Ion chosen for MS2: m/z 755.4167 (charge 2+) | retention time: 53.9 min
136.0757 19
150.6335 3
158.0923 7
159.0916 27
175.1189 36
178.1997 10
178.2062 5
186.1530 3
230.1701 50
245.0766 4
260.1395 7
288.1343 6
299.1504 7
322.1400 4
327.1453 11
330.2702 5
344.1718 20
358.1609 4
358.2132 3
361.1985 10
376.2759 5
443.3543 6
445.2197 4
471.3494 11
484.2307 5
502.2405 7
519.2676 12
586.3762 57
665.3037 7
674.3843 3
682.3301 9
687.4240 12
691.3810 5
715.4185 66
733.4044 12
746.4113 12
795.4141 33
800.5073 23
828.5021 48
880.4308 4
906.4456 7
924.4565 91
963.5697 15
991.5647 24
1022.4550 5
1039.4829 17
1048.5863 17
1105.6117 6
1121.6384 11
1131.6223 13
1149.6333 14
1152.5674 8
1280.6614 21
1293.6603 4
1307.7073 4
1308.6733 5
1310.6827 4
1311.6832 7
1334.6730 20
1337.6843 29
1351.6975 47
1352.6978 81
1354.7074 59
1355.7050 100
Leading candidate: (tmt)-KLDELYGTWR (moderate, 65%); K(tmt)LDELYGTWR (very weak, 35%)
From protein: Large ribosomal subunit protein uL4 (Rpl4, Q9D8E6)
Residues: 259-268
Species: Mus musculus
Observed mass: 1508.819 Da
Labelled peaks (first sequence):
136.0757 19 immonium Y
150.6335 3 unassigned
158.0923 7 y1-NH3
159.0916 27 immonium W
175.1189 36 y1
178.1997 10 unassigned
178.2062 5 unassigned
186.1530 3 unassigned
230.1701 50 tag ion
245.0766 4 internal DE
260.1395 7 internal TW-CO
288.1343 6 internal TW
299.1504 7 unassigned
322.1400 4 internal YGT
327.1453 11 unassigned
330.2702 5 a1
344.1718 20 y2-NH3
358.1609 4 internal LDE
358.2132 3 unassigned
361.1985 10 y2
376.2759 5 unassigned
443.3543 6 a2
445.2197 4 y3-NH3
471.3494 11 b2
484.2307 5 unassigned
502.2405 7 y4-NH3
519.2676 12 y4
586.3762 57 b3
665.3037 7 y5-NH3
674.3843 3 unassigned
682.3301 9 y5
687.4240 12 a4
691.3810 5 unassigned
715.4185 66 b4
733.4044 12 unassigned
746.4113 12 precursor-H2O++
795.4141 33 y6
800.5073 23 a5
828.5021 48 b5
880.4308 4 unassigned
906.4456 7 y7-H2O
924.4565 91 y7
963.5697 15 a6
991.5647 24 b6
1022.4550 5 y8-NH3
1039.4829 17 y8
1048.5863 17 b7
1105.6117 6 unassigned
1121.6384 11 a8
1131.6223 13 b8-H2O
1149.6333 14 b8
1152.5674 8 y9
1280.6614 21 unassigned
1293.6603 4 unassigned
1307.7073 4 unassigned
1308.6733 5 unassigned
1310.6827 4 unassigned
1311.6832 7 unassigned
1334.6730 20 unassigned
1337.6843 29 unassigned
1351.6975 47 unassigned
1352.6978 81 unassigned
1354.7074 59 unassigned
1355.7050 100 unassigned

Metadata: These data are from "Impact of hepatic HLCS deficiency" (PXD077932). This sample is of Mus musculus origin. The protein sample was treated with trypsin for digestion. Spectra from Orbitrap Fusion Lumos, fragmentation method HCD.